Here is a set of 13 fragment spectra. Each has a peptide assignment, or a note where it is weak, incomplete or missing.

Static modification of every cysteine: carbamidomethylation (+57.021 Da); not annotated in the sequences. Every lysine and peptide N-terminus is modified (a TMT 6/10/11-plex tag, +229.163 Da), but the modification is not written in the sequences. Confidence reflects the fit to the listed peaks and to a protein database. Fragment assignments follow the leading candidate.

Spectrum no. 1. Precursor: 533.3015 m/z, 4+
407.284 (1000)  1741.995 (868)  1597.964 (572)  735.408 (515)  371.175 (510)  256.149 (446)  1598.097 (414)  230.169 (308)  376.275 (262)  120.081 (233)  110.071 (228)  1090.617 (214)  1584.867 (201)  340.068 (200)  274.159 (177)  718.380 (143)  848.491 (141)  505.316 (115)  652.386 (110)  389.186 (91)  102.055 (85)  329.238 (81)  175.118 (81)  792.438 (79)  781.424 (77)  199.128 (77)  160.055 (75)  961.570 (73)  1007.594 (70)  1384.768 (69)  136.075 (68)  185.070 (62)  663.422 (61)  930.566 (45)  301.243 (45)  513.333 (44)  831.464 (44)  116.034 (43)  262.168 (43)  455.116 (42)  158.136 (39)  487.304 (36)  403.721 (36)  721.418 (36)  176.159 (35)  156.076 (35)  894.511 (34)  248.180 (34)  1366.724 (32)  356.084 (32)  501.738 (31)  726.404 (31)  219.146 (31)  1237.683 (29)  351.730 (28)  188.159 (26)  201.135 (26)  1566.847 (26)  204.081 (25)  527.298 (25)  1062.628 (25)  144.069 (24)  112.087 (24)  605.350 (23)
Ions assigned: no ion series assigned
Possible sequences: none found

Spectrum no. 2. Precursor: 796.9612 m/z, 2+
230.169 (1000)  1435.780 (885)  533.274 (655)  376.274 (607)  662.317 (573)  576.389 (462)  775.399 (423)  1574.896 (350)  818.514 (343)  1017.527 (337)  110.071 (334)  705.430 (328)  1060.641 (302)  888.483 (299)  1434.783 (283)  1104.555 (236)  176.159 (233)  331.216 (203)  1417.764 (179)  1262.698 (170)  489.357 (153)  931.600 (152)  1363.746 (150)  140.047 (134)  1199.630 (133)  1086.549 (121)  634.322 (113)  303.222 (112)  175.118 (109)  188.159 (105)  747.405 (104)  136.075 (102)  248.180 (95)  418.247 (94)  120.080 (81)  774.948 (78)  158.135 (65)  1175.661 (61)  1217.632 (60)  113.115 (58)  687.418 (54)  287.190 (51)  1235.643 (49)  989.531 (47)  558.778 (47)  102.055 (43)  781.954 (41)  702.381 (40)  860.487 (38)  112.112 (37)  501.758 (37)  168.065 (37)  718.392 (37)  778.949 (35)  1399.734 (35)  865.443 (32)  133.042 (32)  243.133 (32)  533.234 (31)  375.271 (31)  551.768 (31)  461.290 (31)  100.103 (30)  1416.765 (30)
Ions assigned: 376.274 [y(1) +K]; 489.357 [y(2) +I]; 576.389 [y(3) +S]; 705.430 [y(4) +E]; 818.514 [y(5) +L]; 775.399 [b(4)]; 888.483 [b(5) +L]; 1017.527 [b(6) +E]; 1104.555 [b(7) +S]; 1217.632 [b(8) +I]; 687.418 [y(4)-H2O]; 1086.549 [b(7)-H2O]; 1199.630 [b(8)-H2O]; 747.405 [a(4)]; 860.487 [a(5)]; 989.531 [a(6)]; 102.055 [immonium E]; 230.169 [tag ion]
Possible sequences:
1. M(ox)QRNLESIK (confidence 0.65)

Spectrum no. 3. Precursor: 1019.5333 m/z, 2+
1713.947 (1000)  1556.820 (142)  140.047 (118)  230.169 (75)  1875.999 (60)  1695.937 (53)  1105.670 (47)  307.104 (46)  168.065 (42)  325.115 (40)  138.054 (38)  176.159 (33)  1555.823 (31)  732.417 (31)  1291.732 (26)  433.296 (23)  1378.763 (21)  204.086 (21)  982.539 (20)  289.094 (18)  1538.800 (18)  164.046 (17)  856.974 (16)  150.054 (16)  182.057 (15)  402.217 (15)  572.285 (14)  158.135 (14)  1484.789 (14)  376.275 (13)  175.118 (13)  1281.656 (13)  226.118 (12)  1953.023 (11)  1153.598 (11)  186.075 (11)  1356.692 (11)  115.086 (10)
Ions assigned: no ion series assigned
Possible sequences: no peptide assigned

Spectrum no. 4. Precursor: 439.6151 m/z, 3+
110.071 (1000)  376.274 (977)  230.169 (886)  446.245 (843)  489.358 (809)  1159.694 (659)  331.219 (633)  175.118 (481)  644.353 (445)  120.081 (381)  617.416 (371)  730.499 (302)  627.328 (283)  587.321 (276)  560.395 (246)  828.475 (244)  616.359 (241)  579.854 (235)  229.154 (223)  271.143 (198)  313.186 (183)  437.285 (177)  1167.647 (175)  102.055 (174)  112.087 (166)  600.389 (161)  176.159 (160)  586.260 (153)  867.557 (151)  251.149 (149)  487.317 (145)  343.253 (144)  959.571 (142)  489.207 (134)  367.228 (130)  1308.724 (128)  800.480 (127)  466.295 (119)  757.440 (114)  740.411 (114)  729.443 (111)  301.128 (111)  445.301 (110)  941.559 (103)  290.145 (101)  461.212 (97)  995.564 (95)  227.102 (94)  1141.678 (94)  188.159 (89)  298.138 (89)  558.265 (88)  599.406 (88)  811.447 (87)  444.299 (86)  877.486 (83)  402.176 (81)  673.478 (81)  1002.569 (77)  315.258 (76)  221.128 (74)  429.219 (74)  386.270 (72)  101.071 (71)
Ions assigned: 376.274 [y(1) +K]; 489.358 [y(2) +L]; 560.395 [y(3) +A]; 673.478 [y(4) +L]; 386.270 [b(1) +R]; 644.353 [b(3) +EE]; 757.440 [b(4) +L]; 828.475 [b(5) +A]; 941.559 [b(6) +L]; 627.328 [b(3)-NH3]; 740.411 [b(4)-NH3]; 811.447 [b(5)-NH3]; 487.317 [a(2)]; 616.359 [a(3)]; 729.443 [a(4)]; 800.480 [a(5)]; 102.055 [immonium E]; 112.087 [immonium R-NH3]; 230.169 [tag ion]
Possible sequences:
1. REELALK (confidence 0.85)

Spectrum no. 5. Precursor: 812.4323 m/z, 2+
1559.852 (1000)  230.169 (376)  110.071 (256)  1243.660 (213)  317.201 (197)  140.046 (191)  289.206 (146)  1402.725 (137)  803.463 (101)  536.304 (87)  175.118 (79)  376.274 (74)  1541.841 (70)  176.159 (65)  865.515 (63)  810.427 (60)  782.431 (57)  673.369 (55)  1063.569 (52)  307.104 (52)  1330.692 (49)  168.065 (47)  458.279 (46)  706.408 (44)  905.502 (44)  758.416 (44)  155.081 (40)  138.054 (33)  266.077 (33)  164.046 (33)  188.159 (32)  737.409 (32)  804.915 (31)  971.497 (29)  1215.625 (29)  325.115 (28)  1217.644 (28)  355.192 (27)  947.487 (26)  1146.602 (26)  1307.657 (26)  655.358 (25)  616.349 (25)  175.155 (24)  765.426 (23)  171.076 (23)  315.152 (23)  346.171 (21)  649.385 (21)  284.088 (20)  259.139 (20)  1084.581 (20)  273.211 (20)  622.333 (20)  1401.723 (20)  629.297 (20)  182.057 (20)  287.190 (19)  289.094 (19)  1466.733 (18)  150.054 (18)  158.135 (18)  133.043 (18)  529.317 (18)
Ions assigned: 175.118 [y(1) +R]; 905.502 [y(8)]; 1063.569 [y(10) +GT]; 1307.657 [y(12) +PM(ox)]; 317.201 [b(1) +S]; 259.139 [y(2)-NH3]; 346.171 [y(3)-NH3]; 1146.602 [y(11)-CH4SO]; 655.358 [b(5)-CH4SO]; 971.497 [b(8)-CH4SO]; 1084.581 [b(9)-CH4SO]; 1243.660 [b(10)-H2O]; 1330.692 [b(11)-H2O]; 289.206 [a(1)]; 230.169 [tag ion]
Possible sequences:
1. SPM(ox)GTTSQLLSTR (confidence 0.60)

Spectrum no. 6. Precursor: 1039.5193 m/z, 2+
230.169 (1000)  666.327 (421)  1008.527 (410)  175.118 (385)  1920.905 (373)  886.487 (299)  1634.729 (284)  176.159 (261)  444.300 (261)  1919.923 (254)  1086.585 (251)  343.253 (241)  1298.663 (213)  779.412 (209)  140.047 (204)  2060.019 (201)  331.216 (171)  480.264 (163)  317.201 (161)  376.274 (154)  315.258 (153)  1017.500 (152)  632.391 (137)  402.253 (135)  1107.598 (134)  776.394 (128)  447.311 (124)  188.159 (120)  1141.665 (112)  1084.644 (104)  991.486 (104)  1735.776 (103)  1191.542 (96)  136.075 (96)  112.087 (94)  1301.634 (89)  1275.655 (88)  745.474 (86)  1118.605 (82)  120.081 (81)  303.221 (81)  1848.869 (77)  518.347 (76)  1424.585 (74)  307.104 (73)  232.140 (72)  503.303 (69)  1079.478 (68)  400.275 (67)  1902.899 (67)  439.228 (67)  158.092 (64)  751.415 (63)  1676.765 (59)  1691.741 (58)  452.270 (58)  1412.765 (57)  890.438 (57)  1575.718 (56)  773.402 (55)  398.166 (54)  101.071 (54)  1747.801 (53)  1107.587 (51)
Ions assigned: 175.118 [y(1) +R]; 232.140 [y(2) +G]; 773.402 [y(7)]; 886.487 [y(8) +L]; 1301.634 [y(11) +NWD]; 331.216 [b(1) +T]; 402.253 [b(2) +A]; 503.303 [b(3) +T]; 776.394 [b(6) +GTD]; 890.438 [b(7) +N]; 1191.542 [b(9) +WD]; 1902.899 [b(16)]; 158.092 [y(1)-NH3]; 303.221 [a(1)]; 101.071 [immonium Q]; 112.087 [immonium R-NH3]; 230.169 [tag ion]
Possible sequences:
1. TATGTDNWDLGGQWIGR with an M+1 precursor (confidence 0.90)

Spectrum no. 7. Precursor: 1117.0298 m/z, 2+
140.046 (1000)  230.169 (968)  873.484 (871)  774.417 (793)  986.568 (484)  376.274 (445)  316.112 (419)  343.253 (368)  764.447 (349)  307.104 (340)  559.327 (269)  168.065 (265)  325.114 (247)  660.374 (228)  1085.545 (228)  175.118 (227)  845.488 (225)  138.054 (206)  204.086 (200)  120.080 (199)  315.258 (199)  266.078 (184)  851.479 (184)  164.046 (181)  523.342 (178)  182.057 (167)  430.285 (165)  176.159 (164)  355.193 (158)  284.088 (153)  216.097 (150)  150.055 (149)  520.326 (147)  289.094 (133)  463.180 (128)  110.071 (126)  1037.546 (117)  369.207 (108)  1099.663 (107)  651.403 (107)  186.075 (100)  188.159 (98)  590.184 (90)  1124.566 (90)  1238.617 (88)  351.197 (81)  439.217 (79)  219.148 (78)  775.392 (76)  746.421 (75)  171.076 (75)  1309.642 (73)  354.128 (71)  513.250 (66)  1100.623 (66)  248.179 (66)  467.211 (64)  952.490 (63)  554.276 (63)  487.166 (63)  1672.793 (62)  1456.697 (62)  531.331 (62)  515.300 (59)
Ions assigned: no ion series assigned
Possible sequences: none found

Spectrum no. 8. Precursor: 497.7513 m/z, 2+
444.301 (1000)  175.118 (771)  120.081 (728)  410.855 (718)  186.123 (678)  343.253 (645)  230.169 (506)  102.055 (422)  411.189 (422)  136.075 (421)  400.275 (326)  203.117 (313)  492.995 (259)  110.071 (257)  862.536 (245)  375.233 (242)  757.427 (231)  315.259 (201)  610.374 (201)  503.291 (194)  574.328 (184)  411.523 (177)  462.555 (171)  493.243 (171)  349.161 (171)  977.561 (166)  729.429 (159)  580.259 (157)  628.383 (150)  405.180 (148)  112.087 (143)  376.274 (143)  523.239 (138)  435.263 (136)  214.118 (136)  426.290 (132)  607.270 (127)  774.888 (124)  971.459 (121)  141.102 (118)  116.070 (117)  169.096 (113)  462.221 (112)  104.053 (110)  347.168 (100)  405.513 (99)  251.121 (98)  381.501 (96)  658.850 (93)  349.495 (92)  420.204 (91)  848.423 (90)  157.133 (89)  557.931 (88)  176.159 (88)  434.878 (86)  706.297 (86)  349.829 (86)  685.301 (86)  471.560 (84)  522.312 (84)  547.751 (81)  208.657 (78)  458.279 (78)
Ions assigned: no ion series assigned
Possible sequences: unassigned

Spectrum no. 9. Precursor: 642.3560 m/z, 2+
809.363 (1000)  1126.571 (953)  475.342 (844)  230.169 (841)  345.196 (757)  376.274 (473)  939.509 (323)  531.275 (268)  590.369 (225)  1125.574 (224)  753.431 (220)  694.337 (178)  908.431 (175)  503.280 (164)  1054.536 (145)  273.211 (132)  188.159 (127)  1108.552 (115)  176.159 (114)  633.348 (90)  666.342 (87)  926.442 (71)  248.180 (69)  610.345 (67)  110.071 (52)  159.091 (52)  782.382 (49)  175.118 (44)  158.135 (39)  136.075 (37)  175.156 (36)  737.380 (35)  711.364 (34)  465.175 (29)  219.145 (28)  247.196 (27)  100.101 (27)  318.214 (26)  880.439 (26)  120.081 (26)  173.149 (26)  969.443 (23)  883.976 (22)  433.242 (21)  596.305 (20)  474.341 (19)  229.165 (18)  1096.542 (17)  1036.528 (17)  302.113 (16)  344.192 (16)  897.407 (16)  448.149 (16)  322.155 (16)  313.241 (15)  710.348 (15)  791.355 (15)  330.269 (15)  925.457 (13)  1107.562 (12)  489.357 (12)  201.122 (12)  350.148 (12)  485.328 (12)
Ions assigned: no ion series assigned
Possible sequences: none found

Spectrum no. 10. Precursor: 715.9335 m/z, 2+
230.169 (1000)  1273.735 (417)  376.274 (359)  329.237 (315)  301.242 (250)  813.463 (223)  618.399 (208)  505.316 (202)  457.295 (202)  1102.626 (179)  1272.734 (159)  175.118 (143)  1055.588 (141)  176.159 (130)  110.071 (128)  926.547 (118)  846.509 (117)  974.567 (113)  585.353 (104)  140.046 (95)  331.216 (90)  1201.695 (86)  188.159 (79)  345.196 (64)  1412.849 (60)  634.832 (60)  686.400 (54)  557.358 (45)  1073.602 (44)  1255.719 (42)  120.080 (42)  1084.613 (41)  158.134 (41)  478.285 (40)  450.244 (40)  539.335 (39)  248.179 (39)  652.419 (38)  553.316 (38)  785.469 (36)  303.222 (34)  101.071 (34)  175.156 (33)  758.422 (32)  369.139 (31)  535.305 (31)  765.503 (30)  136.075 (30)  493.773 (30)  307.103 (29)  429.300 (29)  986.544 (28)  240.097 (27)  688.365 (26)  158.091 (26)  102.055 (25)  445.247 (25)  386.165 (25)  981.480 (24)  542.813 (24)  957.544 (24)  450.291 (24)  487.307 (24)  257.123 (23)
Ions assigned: 376.274 [y(1) +K]; 505.316 [y(2) +E]; 618.399 [y(3) +L]; 846.509 [y(5) +EV]; 974.567 [y(6) +Q]; 1102.626 [y(7) +Q]; 329.237 [b(1) +V]; 457.295 [b(2) +Q]; 585.353 [b(3) +Q]; 813.463 [b(5) +EV]; 926.547 [b(6) +L]; 1055.588 [b(7) +E]; 487.307 [y(2)-H2O]; 957.544 [y(6)-NH3]; 1084.613 [y(7)-H2O]; 542.813 [y(7)-H2O 2+]; 301.242 [a(1)]; 429.300 [a(2)]; 557.358 [a(3)]; 785.469 [a(5)]; 257.123 [internal QQ]; 386.165 [internal QQE]; 101.071 [immonium Q]; 102.055 [immonium E]; 230.169 [tag ion]
Possible sequences:
1. VQQEVLEK (confidence 0.85)

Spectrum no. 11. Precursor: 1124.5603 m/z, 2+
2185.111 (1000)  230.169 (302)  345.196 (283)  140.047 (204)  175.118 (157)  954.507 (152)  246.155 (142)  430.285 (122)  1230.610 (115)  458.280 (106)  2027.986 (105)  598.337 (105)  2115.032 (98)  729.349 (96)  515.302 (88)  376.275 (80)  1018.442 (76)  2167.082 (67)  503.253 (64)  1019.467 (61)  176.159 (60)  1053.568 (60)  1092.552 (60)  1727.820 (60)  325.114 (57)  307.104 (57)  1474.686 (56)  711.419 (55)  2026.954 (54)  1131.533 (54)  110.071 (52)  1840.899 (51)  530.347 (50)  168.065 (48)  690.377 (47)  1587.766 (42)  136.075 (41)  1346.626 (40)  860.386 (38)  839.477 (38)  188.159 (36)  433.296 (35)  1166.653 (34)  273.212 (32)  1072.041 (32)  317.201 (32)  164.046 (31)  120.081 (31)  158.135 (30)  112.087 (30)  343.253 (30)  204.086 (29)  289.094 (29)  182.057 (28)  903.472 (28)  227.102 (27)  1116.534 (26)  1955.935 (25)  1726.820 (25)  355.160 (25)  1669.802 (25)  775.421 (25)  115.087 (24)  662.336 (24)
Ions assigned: no ion series assigned
Possible sequences: not identified

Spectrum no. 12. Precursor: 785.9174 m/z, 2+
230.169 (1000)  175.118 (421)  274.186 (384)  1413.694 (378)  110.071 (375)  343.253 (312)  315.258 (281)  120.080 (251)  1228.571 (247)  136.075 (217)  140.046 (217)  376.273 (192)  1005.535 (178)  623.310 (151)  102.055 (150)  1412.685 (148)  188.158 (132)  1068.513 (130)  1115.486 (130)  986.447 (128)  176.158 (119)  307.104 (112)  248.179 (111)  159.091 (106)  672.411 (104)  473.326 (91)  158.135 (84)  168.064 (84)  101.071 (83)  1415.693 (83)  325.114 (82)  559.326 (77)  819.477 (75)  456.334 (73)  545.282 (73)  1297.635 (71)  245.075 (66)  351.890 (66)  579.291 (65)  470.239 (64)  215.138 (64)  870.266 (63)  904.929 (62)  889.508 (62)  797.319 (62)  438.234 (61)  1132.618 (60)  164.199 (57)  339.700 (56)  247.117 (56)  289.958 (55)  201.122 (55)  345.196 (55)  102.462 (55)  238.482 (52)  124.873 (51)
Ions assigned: 175.118 [y(1) +R]; 274.186 [y(2) +V]; 623.310 [y(5) +GYE]; 986.447 [y(8) +SFE]; 1115.486 [y(9) +E]; 1228.571 [y(10) +I]; 343.253 [b(1) +I]; 456.334 [b(2) +I]; 672.411 [b(4) +ES]; 819.477 [b(5) +F]; 1005.535 [b(7) +EG]; 1297.635 [b(9) +YE]; 315.258 [a(1)]; 102.055 [immonium E]; 120.080 [immonium F]; 136.075 [immonium Y]; 230.169 [tag ion]
Possible sequences:
1. IIESFEGYEVR (confidence 0.98)

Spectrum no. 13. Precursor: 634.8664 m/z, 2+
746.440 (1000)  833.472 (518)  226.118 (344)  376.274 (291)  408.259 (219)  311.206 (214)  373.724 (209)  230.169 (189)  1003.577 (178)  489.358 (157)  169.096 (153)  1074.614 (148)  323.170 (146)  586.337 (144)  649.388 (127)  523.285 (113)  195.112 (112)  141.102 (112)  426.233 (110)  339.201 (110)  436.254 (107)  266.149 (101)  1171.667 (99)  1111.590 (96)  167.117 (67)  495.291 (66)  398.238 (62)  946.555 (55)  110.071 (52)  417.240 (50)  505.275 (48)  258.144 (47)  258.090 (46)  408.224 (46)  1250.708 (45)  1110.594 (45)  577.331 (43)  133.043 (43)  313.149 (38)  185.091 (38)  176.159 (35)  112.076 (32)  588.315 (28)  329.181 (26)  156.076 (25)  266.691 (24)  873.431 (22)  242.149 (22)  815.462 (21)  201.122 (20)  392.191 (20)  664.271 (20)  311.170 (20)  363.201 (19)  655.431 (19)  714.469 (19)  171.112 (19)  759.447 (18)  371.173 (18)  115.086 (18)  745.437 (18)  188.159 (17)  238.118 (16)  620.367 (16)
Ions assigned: no ion series assigned
Possible sequences: unidentified

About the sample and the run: The sample originates from Nematostella vectensis. The proteins were cleaved with trypsin. Which instrument? Q Exactive.